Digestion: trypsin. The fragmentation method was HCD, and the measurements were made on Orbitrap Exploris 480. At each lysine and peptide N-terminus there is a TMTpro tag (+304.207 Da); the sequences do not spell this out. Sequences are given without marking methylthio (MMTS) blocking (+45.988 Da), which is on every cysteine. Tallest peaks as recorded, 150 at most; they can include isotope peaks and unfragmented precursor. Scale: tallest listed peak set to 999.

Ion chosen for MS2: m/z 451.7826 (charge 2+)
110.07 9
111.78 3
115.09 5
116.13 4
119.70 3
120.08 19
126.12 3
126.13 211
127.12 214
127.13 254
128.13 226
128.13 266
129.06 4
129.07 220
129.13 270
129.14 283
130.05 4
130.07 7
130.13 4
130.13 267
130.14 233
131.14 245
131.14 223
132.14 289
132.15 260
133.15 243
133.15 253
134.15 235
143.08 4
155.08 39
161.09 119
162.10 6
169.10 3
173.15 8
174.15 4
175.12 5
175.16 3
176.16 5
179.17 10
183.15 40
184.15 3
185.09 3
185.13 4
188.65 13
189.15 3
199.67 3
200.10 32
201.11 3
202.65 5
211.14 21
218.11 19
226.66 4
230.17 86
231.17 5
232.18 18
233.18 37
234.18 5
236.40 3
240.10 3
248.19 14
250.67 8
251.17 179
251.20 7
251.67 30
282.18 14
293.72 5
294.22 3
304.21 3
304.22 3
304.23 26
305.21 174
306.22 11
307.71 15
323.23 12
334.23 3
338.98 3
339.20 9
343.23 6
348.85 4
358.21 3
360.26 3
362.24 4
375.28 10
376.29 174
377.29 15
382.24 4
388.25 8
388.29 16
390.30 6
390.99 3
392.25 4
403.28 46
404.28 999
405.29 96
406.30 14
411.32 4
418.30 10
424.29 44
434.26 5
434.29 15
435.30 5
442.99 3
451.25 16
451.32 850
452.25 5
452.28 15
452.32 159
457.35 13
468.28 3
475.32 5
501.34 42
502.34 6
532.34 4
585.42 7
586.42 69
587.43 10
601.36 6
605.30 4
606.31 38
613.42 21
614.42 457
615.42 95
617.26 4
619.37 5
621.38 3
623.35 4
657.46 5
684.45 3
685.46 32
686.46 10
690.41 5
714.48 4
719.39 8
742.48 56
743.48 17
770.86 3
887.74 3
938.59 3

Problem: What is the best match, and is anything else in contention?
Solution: VPLAGAA
Reliability: 0.95
Also possible: nothing close

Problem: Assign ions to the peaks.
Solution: 404.28 is b1; 614.42 is b3; 132.14 is reporter; 129.14 is reporter; 129.13 is reporter; 130.13 is reporter; 128.13 is reporter; 132.15 is reporter; 127.13 is reporter; 133.15 is reporter; 131.14 is reporter; 133.15 is reporter; 134.15 is reporter; 130.14 is reporter; 128.13 is reporter; 131.14 is reporter; 129.07 is int AG; 127.12 is reporter; 126.13 is reporter; 305.21 is intact tag; 376.29 is a1; 161.09 is y2; 405.29 is b1+i; 615.42 is b3+i; 586.42 is a3; 742.48 is b5; 501.34 is b2; 183.15 is int PL-CO; 685.46 is b4; 200.10 is y3-H2O; 211.14 is int PL; 218.11 is y3; 743.48 is b5+i; 377.29 is a1+i; 282.18 is int PLA; 306.22 is intact tag+i; 587.43 is a3+i; 686.46 is b4+i; 339.20 is int PLAG; 502.34 is b2+i; 162.10 is y2+i; 657.46 is a4; 130.13 is reporter; 714.48 is a5; 143.08 is y2-H2O; 185.13 is int LA; 184.15 is int PL-CO+i; 201.11 is y3-H2O+i; 126.12 is reporter

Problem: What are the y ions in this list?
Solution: y2 and y3.

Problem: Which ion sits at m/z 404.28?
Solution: m/z: 404.28 | Ion: b1 | Description: the first residue (V), charge 1+

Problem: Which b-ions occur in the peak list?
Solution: b1, b2, b3, b4 and b5.